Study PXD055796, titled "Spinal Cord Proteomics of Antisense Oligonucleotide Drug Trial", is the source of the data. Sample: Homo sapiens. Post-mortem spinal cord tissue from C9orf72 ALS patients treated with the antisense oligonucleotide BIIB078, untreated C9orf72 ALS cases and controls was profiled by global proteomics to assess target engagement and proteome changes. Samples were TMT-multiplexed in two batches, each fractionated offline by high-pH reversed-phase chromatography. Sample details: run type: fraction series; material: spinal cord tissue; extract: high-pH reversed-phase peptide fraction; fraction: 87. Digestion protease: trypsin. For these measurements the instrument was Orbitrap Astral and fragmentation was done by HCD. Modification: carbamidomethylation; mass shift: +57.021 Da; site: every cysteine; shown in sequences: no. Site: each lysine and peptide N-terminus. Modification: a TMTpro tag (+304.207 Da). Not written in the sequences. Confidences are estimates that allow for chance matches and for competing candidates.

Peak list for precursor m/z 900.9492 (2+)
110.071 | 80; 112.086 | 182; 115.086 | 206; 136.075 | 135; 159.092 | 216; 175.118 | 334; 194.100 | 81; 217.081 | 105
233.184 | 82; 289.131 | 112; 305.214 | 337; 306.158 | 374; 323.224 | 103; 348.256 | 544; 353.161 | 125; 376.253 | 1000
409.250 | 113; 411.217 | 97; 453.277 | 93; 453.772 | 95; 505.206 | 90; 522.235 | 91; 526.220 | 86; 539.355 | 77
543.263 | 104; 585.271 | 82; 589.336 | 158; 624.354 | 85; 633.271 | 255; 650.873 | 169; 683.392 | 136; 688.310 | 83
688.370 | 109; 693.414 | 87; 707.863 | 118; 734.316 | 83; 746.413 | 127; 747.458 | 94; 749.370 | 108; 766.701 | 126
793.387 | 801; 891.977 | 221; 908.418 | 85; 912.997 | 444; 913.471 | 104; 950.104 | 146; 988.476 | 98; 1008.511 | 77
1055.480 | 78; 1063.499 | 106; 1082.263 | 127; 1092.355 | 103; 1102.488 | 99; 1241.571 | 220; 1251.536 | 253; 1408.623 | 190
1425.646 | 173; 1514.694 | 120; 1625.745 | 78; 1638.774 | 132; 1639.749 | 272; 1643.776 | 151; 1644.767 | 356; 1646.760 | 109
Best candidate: APSWFDTGLSEMR (99%)
PTMs: only the fixed ones
Calculated mass: 1799.8837 Da
Precursor error: +0.1 ppm
Intensity explained: 49%
From protein: Alpha-crystallin B chain (CRYAB, P02511)
Protein positions: 57-69
Species: Homo sapiens
Measured neutral mass: 1799.884 Da
Residues the ladder does not order: P2-S3, T7-L9, S10-E11
Matched peaks: y(1) (175.12), y(2) (306.16), y(4) (522.24), y(7) (793.39), y(8) (908.42), y(9) (1055.48), y(10) (1241.57), y(12) (1425.65), b(1) (376.25), b(4) (746.41), b(6) (1008.51), y(2)-NH3 (289.13), y(4)-NH3 (505.21), y(12)-NH3 (1408.62), a(1) (348.26), int DT (217.08), int PSWFD (633.27), int PSWFDT (734.32), imm(R-NH3) (112.09), imm(W) (159.09), whole tag (305.21)